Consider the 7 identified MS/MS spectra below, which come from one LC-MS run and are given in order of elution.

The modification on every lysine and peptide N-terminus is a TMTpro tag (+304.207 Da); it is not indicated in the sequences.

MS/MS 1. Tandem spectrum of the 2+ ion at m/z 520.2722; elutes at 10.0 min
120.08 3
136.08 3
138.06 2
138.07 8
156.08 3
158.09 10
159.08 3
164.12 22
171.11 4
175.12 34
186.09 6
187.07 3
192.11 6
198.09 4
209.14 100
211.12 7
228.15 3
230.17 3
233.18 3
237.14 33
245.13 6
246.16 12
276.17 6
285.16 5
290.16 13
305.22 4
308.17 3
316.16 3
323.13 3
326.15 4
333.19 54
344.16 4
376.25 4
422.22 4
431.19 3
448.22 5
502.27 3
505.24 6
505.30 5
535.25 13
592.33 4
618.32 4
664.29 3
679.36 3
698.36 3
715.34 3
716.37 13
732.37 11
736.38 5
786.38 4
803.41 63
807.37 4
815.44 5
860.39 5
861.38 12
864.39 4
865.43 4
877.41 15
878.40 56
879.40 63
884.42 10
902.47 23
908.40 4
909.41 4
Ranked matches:
1. AESSGER, 90%
Ion assignments:
y1: 175.12
y4: 448.22
y5: 535.25
y6: 664.29
b1: 376.25
b2: 505.30
b3: 592.33
b4: 679.36
b5: 736.38
b6: 865.43
y1-NH3: 158.09
y3-NH3: 344.16
y4-NH3: 431.19
tag ion: 305.22

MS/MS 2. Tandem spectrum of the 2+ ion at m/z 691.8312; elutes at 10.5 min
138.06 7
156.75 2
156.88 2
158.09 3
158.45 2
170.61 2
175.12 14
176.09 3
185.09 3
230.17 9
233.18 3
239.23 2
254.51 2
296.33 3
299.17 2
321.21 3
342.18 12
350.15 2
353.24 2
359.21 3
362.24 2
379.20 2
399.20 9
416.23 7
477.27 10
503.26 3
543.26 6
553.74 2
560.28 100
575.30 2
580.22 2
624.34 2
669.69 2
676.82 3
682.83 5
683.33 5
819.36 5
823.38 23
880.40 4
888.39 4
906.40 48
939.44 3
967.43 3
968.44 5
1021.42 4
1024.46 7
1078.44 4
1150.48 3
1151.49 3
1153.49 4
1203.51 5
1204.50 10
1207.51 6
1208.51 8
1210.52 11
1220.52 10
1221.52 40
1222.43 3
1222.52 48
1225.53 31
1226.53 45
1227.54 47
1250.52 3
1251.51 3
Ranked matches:
1. GDSGSDGSGPSR, 99%
Ion assignments:
y1: 175.12
y3: 359.21
y4: 416.23
y5: 503.26
y6: 560.28
y9: 819.36
y10: 906.40
y11: 1021.42
b1: 362.24
b2: 477.27
b6: 823.38
b7: 880.40
b8: 967.43
b9: 1024.46
y1-NH3: 158.09
y3-NH3: 342.18
y4-NH3: 399.20
y6-NH3: 543.26
y10-H2O: 888.39
a8: 939.44
prec-H2O(2+): 682.83
int PS: 185.09
prec-H2O(2+) M+1: 683.33

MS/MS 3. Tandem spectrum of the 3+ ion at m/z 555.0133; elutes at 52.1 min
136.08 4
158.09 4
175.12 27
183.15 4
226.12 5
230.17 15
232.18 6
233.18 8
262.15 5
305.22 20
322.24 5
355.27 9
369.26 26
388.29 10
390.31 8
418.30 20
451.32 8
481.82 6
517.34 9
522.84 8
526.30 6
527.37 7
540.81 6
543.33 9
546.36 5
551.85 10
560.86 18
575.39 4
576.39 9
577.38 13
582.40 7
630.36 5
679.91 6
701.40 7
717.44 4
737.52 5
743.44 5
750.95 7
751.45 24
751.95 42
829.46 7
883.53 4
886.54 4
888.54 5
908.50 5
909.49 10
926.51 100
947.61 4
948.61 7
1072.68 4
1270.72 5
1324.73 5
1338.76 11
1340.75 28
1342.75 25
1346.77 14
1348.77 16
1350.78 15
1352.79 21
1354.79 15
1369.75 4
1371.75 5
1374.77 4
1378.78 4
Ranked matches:
1. KPGAASPLASR, 99%
Ion assignments:
y1: 175.12
y2: 262.15
y5: 543.33
y6: 630.36
y7: 701.40
y9: 829.46
y10: 926.51
b1: 737.52
b1(2+): 369.26
b4(2+): 481.82
b5(2+): 517.34
b6(2+): 560.86
y1-NH3: 158.09
y5-NH3: 526.30
y10-H2O: 908.50
y10-NH3: 909.49
b6-H2O(2+): 551.85
int PGA: 226.12
tag ion: 305.22

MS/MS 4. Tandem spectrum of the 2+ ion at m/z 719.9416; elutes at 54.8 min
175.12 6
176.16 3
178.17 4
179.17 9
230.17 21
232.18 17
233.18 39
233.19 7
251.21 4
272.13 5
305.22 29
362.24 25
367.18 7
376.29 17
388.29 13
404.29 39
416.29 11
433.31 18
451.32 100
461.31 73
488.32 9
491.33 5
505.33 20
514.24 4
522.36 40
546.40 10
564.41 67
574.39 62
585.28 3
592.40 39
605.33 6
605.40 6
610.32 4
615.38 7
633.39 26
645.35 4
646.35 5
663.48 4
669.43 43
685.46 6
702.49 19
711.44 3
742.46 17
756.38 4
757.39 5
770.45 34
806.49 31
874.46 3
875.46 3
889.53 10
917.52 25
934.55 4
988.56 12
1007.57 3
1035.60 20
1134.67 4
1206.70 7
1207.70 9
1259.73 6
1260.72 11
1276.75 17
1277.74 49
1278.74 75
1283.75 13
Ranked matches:
1. VTQHFAK, 99%
Ion assignments:
y1: 451.32
y2: 522.36
y3: 669.43
y4: 806.49
y5: 934.55
y6: 1035.60
b1: 404.29
b2: 505.33
b3: 633.39
b4: 770.45
b5: 917.52
b6: 988.56
y1-H2O: 433.31
b3-H2O: 615.38
a1: 376.29
a3: 605.40
a4: 742.46
a5: 889.53
prec-NH3(2+): 711.44
int TQH: 367.18
int TQHF: 514.24
tag ion: 305.22

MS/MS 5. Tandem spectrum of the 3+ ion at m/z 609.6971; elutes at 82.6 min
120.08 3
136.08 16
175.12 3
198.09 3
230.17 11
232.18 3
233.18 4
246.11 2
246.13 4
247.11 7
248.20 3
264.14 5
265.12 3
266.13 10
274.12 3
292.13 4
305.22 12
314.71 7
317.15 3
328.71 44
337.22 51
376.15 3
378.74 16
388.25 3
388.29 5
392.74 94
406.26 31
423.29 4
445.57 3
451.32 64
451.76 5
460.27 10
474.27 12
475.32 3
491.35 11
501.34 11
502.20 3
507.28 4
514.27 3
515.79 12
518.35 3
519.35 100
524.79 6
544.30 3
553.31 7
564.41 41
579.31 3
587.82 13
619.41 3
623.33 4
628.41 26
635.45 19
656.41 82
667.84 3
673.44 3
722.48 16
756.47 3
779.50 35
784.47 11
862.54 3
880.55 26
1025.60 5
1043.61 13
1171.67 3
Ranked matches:
1. TLHQYTGSALK, 99%
Ion assignments:
y1: 451.32
y2: 564.41
y3: 635.45
y4: 722.48
y5: 779.50
y6: 880.55
y7: 1043.61
y8: 1171.67
b1: 406.26
b2: 519.35
b3: 656.41
b3(2+): 328.71
b4: 784.47
b4(2+): 392.74
b5(2+): 474.27
b6(2+): 524.79
b7(2+): 553.31
y6-H2O: 862.54
y7-H2O: 1025.60
b2-H2O: 501.34
b6-H2O(2+): 515.79
b7-H2O(2+): 544.30
b8-H2O(2+): 587.82
b9-H2O(2+): 623.33
a2: 491.35
a3: 628.41
a4: 756.47
int TGS: 246.11
int YT-H2O: 247.11
int QY-CO: 264.14
int YT: 265.12
int HQ: 266.13
int QY: 292.13
int TGSA: 317.15
Y immonium: 136.08
tag ion: 305.22

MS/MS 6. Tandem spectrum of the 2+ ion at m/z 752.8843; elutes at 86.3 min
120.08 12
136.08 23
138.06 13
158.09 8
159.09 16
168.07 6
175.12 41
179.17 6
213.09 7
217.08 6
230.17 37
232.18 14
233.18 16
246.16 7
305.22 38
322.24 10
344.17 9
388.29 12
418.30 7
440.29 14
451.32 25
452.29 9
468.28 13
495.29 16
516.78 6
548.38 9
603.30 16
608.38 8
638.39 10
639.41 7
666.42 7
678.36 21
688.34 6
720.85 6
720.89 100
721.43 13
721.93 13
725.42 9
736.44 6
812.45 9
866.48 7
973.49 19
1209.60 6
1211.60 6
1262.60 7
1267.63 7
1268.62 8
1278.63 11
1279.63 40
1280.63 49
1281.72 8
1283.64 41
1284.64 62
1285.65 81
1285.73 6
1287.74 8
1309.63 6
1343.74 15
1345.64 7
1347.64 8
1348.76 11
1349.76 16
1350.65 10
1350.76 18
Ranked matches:
1. YGLSSM[Oxidation]QGWR, 90%
Ion assignments:
y1: 175.12
b1: 468.28
b3: 638.39
b4: 725.42
b5: 812.45
y1-NH3: 158.09
y2-NH3: 344.17
y9-CH4SO: 973.49
a1: 440.29
prec-CH4SO(2+): 720.89
Y immonium: 136.08
W immonium: 159.09
tag ion: 305.22

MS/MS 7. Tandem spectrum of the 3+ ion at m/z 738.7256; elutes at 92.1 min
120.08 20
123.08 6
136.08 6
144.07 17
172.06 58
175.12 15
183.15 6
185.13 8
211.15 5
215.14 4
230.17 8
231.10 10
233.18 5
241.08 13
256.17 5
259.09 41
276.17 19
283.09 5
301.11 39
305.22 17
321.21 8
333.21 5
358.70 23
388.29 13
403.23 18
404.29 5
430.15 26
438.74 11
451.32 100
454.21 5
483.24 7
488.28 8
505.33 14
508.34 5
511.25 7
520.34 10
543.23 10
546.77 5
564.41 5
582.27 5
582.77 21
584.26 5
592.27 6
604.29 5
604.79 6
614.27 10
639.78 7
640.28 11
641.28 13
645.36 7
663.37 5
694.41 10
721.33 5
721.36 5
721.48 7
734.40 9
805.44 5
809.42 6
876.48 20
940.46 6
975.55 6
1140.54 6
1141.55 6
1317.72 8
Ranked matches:
1. DGVSAAAVVAEMASFLDTR, 99%
Ion assignments:
y1: 175.12
y2: 276.17
y7: 809.42
y8: 940.46
y10: 1140.54
b4: 663.37
b5: 734.40
b6: 805.44
b7: 876.48
b8: 975.55
y6-NH3: 721.36
b4-H2O: 645.36
F immonium: 120.08
tag ion: 305.22
y10 M+1: 1141.55

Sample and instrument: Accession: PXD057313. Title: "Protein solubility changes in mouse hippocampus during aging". Sampled organism(s): Mus musculus. Experimental condition: run type: fraction series; material: hippocampus; fraction: 13. Peptides were produced with trypsin as the protease. How were the spectra acquired? On Orbitrap Exploris 480, using HCD.